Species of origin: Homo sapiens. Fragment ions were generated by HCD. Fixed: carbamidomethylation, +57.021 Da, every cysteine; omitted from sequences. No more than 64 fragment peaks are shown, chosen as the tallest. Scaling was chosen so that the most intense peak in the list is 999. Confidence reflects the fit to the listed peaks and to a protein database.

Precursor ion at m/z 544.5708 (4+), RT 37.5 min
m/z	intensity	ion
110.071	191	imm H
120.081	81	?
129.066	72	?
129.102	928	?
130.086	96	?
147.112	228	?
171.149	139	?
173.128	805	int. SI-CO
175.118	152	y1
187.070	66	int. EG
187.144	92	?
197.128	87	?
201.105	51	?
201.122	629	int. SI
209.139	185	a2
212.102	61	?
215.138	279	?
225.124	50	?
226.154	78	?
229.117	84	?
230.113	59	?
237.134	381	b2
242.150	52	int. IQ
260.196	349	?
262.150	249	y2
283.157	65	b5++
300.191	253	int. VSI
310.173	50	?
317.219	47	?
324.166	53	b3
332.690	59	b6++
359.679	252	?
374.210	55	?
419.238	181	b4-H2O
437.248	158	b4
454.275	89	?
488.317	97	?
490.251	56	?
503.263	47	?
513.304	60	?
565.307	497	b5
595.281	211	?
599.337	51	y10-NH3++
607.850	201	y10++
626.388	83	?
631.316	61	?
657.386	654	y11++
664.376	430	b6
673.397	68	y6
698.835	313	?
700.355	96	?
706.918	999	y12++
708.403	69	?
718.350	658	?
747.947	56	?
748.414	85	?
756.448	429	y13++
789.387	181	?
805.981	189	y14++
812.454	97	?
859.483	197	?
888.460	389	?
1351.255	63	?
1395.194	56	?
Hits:
1) HVSIQVVVVQKREGILQSR | 99%
Calculated monoisotopic mass: 2174.2648 Da
Error: -4.9 ppm
Matched intensity: 53%
From protein: Alpha-parvin (PARVA, Q9NVD7)
Observed mass: 2174.254 Da
Stretches of unproven order: H1-V2, Q10-E13, G14-Q17